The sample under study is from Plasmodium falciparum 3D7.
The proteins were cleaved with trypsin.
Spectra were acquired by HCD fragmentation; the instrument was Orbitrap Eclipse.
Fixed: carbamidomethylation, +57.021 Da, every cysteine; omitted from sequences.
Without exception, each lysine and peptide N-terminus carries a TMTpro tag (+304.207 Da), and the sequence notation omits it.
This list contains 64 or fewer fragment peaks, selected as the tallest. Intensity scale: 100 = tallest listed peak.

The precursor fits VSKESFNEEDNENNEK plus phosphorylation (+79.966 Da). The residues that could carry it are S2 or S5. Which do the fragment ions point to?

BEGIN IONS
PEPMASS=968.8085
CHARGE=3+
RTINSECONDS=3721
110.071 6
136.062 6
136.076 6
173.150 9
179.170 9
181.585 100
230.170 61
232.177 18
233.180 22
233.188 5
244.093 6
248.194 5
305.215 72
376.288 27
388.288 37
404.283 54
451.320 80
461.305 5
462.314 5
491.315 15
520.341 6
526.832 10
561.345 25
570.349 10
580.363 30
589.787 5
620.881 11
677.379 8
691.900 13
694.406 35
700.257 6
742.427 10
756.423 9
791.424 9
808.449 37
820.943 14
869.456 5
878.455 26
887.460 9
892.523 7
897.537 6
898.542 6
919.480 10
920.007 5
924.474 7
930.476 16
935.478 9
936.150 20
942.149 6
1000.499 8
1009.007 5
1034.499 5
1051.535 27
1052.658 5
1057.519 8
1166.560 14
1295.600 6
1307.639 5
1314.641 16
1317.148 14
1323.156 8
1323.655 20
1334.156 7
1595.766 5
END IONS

S5 bears the modification, and the peptide is VSKES[Phospho]FNEEDNENNEK. S5 fits b2 at 491.315, b4²⁺ at 526.832 and b4 at 1052.658; the alternative, S2, fails to.

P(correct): 0.99
What each peak is: 451.320 is y1, 305.215 is tag ion, 404.283 is b1, 808.449 is y4, 694.406 is y3, 580.363 is y2, 1051.535 is y6, 376.288 is a1, 878.455 is b10-H3PO4²⁺, 561.345 is b5-H3PO4²⁺, 936.150 is p-H3PO4³⁺, 491.315 is b2, 1166.560 is y7, 820.943 is b9-H3PO4²⁺, 691.900 is b7-H3PO4²⁺, 919.480 is y5-H2O, 526.832 is b4²⁺, 756.423 is b8-H3PO4²⁺, 935.478 is b11-H3PO4²⁺, 791.424 is y4-NH3, 677.379 is y3-NH3, 1295.600 is y8, 244.093 is internal NE, 520.341 is internal SK, 1034.499 is y6-NH3, 1052.658 is b4, 462.314 is b3²⁺